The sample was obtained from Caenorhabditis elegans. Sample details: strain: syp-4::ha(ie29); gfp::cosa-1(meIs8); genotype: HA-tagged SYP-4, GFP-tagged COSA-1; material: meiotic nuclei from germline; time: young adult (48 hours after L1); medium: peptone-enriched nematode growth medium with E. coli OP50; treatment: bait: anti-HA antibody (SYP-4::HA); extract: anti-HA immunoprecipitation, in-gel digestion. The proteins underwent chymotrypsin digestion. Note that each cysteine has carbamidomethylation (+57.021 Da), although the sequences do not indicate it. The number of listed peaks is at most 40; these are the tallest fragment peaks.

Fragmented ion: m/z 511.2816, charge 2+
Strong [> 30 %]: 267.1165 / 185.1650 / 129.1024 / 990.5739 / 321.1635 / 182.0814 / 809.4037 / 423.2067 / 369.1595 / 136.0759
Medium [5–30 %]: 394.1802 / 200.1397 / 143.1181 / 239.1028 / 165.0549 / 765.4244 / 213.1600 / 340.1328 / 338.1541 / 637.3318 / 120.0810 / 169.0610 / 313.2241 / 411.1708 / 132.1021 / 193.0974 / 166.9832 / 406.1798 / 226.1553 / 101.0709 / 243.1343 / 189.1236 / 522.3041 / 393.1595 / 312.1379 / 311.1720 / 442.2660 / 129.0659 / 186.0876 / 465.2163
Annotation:
y1 182.0814
y2 239.1028
y7 809.4037
b2 213.1600
a2 185.1650
internal IAK 313.2241
internal AKIE 442.2660
imm. Y 136.0759
Candidates, best first:
#1 VIAKIEEGY (confidence 60%)